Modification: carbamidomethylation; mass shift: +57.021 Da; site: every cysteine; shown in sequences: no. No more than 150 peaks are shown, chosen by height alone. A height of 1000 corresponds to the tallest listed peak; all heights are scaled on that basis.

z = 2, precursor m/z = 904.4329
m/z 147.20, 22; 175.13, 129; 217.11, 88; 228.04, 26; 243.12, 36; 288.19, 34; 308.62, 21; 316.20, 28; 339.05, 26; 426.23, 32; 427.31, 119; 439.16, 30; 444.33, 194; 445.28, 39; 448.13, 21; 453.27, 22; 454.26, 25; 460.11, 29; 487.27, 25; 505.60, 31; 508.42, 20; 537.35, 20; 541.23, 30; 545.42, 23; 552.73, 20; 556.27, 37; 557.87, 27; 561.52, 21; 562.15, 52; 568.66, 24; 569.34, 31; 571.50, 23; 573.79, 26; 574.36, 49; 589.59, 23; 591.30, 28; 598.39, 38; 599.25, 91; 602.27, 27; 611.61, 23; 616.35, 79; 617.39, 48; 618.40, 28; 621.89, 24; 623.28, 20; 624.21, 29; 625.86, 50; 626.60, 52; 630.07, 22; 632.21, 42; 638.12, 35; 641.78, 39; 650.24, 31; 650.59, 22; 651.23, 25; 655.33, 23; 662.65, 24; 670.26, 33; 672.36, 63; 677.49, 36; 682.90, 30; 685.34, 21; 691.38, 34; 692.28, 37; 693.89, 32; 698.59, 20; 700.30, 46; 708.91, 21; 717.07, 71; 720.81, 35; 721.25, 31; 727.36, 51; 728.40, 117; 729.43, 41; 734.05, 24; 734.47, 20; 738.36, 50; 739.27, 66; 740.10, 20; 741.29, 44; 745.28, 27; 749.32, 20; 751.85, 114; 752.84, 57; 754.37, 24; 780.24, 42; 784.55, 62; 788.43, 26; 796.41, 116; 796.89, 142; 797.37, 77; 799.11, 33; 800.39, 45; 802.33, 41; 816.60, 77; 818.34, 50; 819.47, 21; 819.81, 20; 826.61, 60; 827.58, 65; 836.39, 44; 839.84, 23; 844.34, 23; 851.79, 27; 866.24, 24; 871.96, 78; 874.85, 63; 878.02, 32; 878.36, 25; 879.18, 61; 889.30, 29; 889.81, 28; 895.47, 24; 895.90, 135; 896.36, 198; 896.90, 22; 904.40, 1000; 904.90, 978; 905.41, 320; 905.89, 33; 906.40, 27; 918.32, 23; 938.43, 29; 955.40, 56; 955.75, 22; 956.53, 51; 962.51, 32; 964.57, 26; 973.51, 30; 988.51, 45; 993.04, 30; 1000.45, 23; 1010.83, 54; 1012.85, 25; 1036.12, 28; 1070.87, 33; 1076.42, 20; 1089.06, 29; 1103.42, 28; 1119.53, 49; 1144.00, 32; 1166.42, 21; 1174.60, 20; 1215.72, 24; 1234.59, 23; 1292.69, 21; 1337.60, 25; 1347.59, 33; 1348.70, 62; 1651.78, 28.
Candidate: SEVQNNYEVEGDLRR
Confidence in the match: 99%
Could also be: none close
Formula: C74H118N24O29
Calculated mass: 1806.8497 Da
Precursor error: +0.9 ppm
Explained intensity: 19%
Protein: Small ribosomal subunit protein uS13 (rpsM, Q110C9)
Taxon: Trichodesmium erythraeum
Neutral mass: 1806.851 Da
Labelled peaks: 175.13 y_1, 217.11 b_2, 288.19 a_3, 316.20 b_3, 426.23 b_4-H2O, 427.31 y_3-NH3 or b_4-NH3, 444.33 y_3, 445.28 y_3 isotope, 487.27 y_8++, 541.23 b_5-NH3, 598.39 y_5-H2O, 616.35 y_5, 625.86 y_10++, 655.33 b_6-NH3, 672.36 b_6, 682.90 y_11++, 728.40 y_6-NH3, 729.43 y_6-NH3 isotope, 745.28 y_6, 796.89 y_13++, 818.34 b_7-NH3, 819.47 b_7-NH3 isotope, 844.34 y_7, 895.47 parent-H2O++, 973.51 y_8, 1119.53 y_9-NH3, 1347.59 b_12-NH3

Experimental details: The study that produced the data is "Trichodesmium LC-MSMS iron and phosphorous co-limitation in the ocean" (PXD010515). The sample was obtained from Trichodesmium erythraeum IMS101. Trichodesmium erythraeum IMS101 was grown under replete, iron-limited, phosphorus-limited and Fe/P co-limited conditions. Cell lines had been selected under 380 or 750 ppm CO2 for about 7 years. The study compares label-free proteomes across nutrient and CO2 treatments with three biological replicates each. For digestion, trypsin was used. For these measurements the instrument was Orbitrap Fusion. MS2 resolution: low (0.5 m/z tolerance).